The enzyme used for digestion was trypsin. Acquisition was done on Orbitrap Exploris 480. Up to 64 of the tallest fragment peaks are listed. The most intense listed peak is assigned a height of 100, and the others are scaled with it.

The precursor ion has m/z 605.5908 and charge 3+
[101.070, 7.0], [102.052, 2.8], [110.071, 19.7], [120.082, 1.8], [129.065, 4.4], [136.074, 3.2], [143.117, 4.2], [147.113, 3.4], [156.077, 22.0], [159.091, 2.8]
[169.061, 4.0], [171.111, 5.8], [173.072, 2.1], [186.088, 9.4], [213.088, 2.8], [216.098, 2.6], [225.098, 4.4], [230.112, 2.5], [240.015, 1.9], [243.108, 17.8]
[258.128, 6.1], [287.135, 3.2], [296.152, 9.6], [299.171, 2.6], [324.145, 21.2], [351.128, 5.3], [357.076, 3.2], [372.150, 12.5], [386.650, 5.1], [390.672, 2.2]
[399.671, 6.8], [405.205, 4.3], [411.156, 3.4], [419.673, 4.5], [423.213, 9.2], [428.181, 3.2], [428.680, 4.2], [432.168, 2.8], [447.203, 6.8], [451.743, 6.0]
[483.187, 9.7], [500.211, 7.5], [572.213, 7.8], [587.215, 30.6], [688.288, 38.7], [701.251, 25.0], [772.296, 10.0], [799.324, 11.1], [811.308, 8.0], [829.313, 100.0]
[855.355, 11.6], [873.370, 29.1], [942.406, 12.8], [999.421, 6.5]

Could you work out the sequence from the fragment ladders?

Taking the precursor at m/z 605.5908 with its charge of 3+, we get a neutral mass of 1813.751 Da.

y series, C-terminal residue first, counted from water plus a proton (19.018):
y1 156.077: +137.059 = H
y2 243.108: +87.031 = S
y3 372.150: +129.042 = E
y4 500.211: +128.061 = Q
y6 688.288: +188.077 = a mass that would fit G + M, or S + T
y8 873.370: +185.082 = a mass that would fit A + N, or G + Q
From the last y ion up to MH+: 941.39 = a gap (residues unknown)

Stepping through the b ions from the N-terminus, beginning from a proton (1.007):
b2 324.145: +323.138 = a mass that would fit H + W
b3 423.213: +99.068 = V
b4 572.213: +149.000 = C(+45.99)
b5 701.251: +129.038 = E
b6 772.296: +71.045 = A
b7 829.313: +57.017 = G
b8 942.406: +113.093 = L/I
b9 999.421: +57.015 = G

b 999.421 plus y 688.288 differs from the neutral mass plus two protons by 128.06 = Q

That gives {323.138}VC[Methylthio]EAGLGQ{188.077}QESH; these steps do not settle the rest. I and L are not distinguished.

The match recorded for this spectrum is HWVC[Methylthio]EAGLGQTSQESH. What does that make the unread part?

323.138: HW, 323.138 by calculation
188.077: TS, 188.080 by calculation
Peptide mass: 1813.751 Da (calculated).

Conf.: very high, 99%
What each peak is: 156.077 [y1], 243.108 [y2], 372.150 [y3], 500.211 [y4], 688.288 [y6], 873.370 [y8], 324.145 [b2], 423.213 [b3], 572.213 [b4], 701.251 [b5], 351.128 [b5²⁺], 772.296 [b6], 386.650 [b6²⁺], 829.313 [b7], 942.406 [b8], 999.421 [b9], 225.098 [y2-H2O], 483.187 [y4-NH3], 799.324 [y7-NH3], 399.671 [y7-H2O²⁺], 855.355 [y8-H2O], 428.181 [y8-H2O²⁺], 428.680 [y8-NH3²⁺], 405.205 [b3-H2O], 811.308 [b7-H2O], 296.152 [a2], 129.065 [int AG], 143.117 [int GL-CO], 171.111 [int GL], 186.088 [int GQ], 216.098 [int SQ], 230.112 [int QT], 287.135 [int GQT], 299.171 [int LGQ], 101.070 [immonium Q], 110.071 [immonium H], 159.091 [immonium W]